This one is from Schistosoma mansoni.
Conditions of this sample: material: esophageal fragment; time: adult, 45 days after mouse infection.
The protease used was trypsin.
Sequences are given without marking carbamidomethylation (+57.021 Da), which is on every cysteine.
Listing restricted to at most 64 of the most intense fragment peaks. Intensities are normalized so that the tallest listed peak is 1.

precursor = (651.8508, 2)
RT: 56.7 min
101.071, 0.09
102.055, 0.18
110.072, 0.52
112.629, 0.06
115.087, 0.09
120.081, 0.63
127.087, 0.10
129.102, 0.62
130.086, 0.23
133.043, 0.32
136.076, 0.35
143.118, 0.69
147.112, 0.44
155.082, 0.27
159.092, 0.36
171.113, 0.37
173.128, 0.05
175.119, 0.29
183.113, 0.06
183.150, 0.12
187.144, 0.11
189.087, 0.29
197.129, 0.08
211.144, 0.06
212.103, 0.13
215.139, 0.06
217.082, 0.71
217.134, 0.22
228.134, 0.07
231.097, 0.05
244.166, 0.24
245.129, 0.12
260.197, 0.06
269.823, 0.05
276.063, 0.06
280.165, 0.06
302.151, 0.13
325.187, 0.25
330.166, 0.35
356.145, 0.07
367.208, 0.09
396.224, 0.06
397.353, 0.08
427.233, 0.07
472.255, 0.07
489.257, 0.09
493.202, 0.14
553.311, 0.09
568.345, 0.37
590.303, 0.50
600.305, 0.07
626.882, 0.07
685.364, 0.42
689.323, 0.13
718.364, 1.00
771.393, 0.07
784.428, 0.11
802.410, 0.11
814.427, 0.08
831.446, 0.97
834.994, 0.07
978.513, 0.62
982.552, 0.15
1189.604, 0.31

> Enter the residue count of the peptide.
Residue count: 11.

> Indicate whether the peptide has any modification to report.
The answer is no.

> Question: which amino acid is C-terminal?
Arginine [R].

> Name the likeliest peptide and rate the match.
1. LGGPFLQTWQR 0.99

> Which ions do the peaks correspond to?
175.119: y1+, 489.257: y3+, 590.303: y4+, 718.364: y5+, 831.446: y6+, 978.513: y7+, 1189.604: y10+, 171.113: b2+, 228.134: b3+, 325.187: b4+, 472.255: b5+, 814.427: y6-NH3+, 143.118: a2+, 127.087: internal-GP-CO, 155.082: internal-GP, 212.103: internal-GGP, 217.134: internal-PF-CO, 245.129: internal-PF, 302.151: internal-GPF, 101.071: Q immonium, 120.081: F immonium, 159.092: W immonium

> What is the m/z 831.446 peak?
That's y6+ at m/z 831.446, in other words the last 6 residues (LQTWQR), charge 1+.

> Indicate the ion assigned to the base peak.
The identity of the m/z 718.364 peak is y5+: the last 5 residues (QTWQR), charge 1+.

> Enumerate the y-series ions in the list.
y1, y3, y4, y5, y6, y7 and y10.

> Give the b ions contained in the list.
b2, b3, b4 and b5.